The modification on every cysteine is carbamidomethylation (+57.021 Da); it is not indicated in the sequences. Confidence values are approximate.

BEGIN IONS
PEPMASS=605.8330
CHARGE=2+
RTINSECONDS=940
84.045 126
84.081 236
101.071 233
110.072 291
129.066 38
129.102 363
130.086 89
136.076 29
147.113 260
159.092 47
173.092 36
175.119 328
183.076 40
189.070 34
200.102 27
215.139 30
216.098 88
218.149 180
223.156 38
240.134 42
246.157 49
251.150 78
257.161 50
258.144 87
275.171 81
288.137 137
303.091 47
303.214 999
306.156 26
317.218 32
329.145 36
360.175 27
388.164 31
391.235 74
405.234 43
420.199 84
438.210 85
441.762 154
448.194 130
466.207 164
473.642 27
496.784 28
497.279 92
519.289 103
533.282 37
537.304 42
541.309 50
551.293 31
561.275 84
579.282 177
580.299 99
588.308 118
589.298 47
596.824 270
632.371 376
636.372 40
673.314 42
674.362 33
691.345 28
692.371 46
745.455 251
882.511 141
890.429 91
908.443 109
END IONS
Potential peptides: {"EAQHLLTDKR": "firm"}
Chemical formula: C51H87N17O17
Precursor error: +4.0 ppm
Intensity explained: 67%
Backbone bonds with an ion: 7 of 9
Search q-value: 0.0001
Measured neutral mass: 1209.651 Da
Residues the ladder does not order: A2-Q3, T7-D8
Fragment annotation: 303.214 = y2, 632.371 = y5, 175.119 = y1, 110.072 = immonium H, 596.824 = precursor-18^2, 745.455 = y6, 84.081 = immonium K-17, 101.071 = immonium Q, 579.282 = b5, 466.207 = b4, 441.762 = y7^2, 882.511 = y7, 448.194 = b4-18, 84.045 = immonium E-18, 908.443 = b8, 519.289 = y4, 497.279 = y8-17^2, 890.429 = b8-18, 438.210 = a4, 561.275 = b5-18, 251.150 = internal-HL, 541.309 = y9^2, 692.371 = b6, 183.076 = b2-18, 223.156 = internal-HL-28, 173.092 = a2, 329.145 = b3, 674.362 = b6-18, 551.293 = a5, 215.139 = internal-LT, 496.784 = y8-18^2, 200.102 = internal-AQ

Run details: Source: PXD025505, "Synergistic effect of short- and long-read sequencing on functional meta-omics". The sample: organism: human gut metagenome; material: feces; clinical group: healthy; extract: protein fraction from sequential DNA/RNA/protein extraction, in-gel tryptic digest. Peptides were generated by digestion with trypsin. Data were collected on Q Exactive HF.